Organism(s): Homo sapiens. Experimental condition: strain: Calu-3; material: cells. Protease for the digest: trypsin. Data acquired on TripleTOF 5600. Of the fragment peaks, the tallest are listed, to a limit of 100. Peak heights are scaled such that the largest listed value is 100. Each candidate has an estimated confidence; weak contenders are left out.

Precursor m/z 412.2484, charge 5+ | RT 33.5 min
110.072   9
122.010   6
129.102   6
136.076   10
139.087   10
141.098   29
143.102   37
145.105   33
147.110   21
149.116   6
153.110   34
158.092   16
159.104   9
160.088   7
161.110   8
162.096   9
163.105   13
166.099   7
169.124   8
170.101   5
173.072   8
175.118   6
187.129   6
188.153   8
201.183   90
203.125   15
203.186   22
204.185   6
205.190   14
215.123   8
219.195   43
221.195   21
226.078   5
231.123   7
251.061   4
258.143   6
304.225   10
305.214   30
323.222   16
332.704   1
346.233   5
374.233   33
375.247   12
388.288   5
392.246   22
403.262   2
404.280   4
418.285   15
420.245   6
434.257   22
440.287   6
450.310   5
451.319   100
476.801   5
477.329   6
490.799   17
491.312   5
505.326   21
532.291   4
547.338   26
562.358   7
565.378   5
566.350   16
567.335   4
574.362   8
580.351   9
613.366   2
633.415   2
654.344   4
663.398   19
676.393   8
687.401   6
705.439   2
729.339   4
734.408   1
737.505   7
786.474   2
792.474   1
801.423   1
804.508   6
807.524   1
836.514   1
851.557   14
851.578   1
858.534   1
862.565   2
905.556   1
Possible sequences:
- [iTRAQ8plex]-K[iTRAQ8plex]NEIMVAPDK[iTRAQ8plex] (0.99)
Modified residues: an iTRAQ 8-plex tag on the N-terminus, an iTRAQ 8-plex tag on K1 and an iTRAQ 8-plex tag on K10; Chemical formula: C70[13C]21H157N22[15N]3O25S; Explained intensity: 22%; Bonds covered: 7 of 9; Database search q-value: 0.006; Order not shown by the fragments: M5-A7
Fragment ions: 451.319 [y1], 305.214 [cleaved tag], 547.338 [b4²⁺], 663.398 [y3], 490.799 [b3²⁺], 566.350 [y2], 851.557 [b2], 737.505 [b1]